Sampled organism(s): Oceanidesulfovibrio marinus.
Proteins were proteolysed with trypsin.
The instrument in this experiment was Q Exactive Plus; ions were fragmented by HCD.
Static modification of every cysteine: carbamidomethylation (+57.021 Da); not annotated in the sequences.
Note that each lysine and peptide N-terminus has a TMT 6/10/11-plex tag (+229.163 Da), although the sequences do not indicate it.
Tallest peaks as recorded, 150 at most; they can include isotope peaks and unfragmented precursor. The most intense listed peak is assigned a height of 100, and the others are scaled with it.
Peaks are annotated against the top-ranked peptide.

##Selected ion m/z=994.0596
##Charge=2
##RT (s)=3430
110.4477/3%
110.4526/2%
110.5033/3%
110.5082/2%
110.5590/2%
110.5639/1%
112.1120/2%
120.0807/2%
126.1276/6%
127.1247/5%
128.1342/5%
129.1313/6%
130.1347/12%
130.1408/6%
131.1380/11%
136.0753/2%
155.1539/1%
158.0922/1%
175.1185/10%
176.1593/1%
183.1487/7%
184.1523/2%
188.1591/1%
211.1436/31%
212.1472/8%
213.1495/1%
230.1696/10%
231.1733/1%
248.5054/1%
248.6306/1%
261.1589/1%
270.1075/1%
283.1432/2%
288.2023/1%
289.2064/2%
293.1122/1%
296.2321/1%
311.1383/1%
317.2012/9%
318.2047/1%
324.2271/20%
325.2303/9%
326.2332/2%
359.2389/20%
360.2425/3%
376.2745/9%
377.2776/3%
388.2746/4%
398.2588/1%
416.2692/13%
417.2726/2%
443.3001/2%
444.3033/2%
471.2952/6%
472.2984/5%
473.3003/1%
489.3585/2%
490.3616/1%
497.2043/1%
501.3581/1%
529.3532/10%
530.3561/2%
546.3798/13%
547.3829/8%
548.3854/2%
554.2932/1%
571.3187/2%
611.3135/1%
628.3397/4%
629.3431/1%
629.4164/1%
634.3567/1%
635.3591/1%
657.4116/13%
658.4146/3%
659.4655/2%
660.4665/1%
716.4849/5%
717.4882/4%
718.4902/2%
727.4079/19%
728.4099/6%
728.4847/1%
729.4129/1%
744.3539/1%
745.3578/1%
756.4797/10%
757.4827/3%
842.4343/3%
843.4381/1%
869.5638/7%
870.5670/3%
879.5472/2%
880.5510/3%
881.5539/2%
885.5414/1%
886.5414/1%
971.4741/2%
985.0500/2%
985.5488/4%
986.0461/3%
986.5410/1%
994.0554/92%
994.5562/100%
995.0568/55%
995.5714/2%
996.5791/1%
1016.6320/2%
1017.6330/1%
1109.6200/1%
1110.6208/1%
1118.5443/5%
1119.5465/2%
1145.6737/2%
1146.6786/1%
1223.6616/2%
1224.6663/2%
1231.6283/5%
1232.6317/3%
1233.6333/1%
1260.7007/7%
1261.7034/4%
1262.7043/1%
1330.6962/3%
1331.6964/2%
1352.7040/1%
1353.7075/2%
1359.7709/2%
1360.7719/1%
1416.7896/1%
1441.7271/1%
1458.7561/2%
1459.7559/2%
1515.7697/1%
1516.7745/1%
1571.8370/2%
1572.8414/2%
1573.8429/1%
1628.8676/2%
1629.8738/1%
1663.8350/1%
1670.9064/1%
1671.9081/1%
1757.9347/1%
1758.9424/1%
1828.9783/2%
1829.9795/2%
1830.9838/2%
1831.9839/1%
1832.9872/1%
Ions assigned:
mz,ion
120.0807,imm F
126.1276,tag reporter
127.1247,tag reporter
128.1342,tag reporter
129.1313,tag reporter
130.1347,tag reporter
130.1408,tag reporter
131.1380,tag reporter
158.0922,y1-NH3
175.1185,y1
230.1696,intact tag
231.1733,intact tag M+1
261.1589,IF internal
270.1075,GPD internal
288.2023,y2
289.2064,a1
317.2012,b1
318.2047,b1 M+1
359.2389,y3
360.2425,y3 M+1
388.2746,a2
398.2588,b2-H2O
416.2692,b2
417.2726,b2 M+1
501.3581,a3
529.3532,b3
530.3561,b3 M+1
554.2932,y5-NH3
571.3187,y5
611.3135,y6-NH3
628.3397,y6
629.3431,y6 M+1
629.4164,a4
657.4116,b4
658.4146,b4 M+1
727.4079,y7
728.4099,y7 M+1
728.4847,a5
729.4129,y7 M+2
756.4797,b5
757.4827,b5 M+1
842.4343,y8
843.4381,y8 M+1
869.5638,b6
870.5670,b6 M+1
971.4741,y9
985.0500,parent-H2O++
985.5488,parent-NH3++
986.0461,parent-NH3++ M+1
986.5410,parent-NH3++ M+2
994.0554,parent++
994.5562,parent++ M+1
995.0568,parent++ M+2
1016.6320,b7
1017.6330,b7 M+1
1118.5443,y10
1119.5465,y10 M+1
1145.6737,b8
1146.6786,b8 M+1
1231.6283,y11
1232.6317,y11 M+1
1233.6333,y11 M+2
1260.7007,b9
1261.7034,b9 M+1
1262.7043,b9 M+2
1330.6962,y12
1331.6964,y12 M+1
1359.7709,b10
1360.7719,b10 M+1
1416.7896,b11
1441.7271,y13-NH3
1458.7561,y13
1459.7559,y13 M+1
1571.8370,y14
1572.8414,y14 M+1
1573.8429,y14 M+2
1628.8676,b13
1629.8738,b13 M+1
1670.9064,y15
1671.9081,y15 M+1
Best candidate: SVLQVIFEDVGPDAIR (confidence 99%)
Modifications: only the fixed ones | Elemental formula: C87[13C]4H148N21[15N]O27 | Theoretical neutral mass: 1986.0989 Da | Error: +2.9 ppm | Backbone bonds with an ion: 14 of 15 | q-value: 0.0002 | Observed mass: 1986.105 Da | Residues whose order the peaks leave open: P12-D13